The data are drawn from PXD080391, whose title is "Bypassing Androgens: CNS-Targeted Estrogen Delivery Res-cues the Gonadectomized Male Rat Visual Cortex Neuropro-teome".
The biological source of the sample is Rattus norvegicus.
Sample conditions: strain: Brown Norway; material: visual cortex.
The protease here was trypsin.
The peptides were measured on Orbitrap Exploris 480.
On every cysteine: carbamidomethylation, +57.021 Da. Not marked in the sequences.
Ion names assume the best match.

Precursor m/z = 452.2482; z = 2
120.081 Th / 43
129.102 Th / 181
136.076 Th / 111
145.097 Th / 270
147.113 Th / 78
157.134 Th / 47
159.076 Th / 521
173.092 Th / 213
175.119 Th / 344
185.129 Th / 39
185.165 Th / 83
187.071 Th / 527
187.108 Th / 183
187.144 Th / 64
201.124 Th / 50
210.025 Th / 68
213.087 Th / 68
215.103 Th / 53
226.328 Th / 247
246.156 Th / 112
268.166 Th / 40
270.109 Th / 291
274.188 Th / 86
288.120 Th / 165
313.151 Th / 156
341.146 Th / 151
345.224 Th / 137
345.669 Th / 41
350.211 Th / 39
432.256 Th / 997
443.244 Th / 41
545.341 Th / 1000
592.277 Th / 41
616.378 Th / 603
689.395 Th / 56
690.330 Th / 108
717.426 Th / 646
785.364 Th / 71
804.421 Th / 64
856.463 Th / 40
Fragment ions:
m/z 175.119: y1
m/z 246.156: y2
m/z 345.224: y3
m/z 432.256: y4
m/z 545.341: y5
m/z 616.378: y6
m/z 717.426: y7
m/z 187.071: b2
m/z 288.120: b3
m/z 350.211: y7-H2O^2
m/z 270.109: b3-H2O
m/z 341.146: b4-H2O
m/z 159.076: a2
m/z 443.244: parent-H2O^2
m/z 145.097: TA-CO internal
m/z 157.134: AL-CO internal
m/z 173.092: TA internal
m/z 185.129: AL internal
m/z 187.108: SV internal
m/z 201.124: LS internal
Proposed peptide: GETALSVAR
Chance of being right: 0.99
Modified residues: none
Molecular formula: C37H66N12O14
Calculated mass: 902.4821 Da
Precursor error: -0.3 ppm
Bonds covered: 7 of 8
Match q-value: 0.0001
Source protein: Oxaloacetate tautomerase Fahd2a, mitochondrial (Fahd2a, B2RYW9)
Position in protein: 73-81
Organism: Rattus norvegicus
Neutral mass: 902.482 Da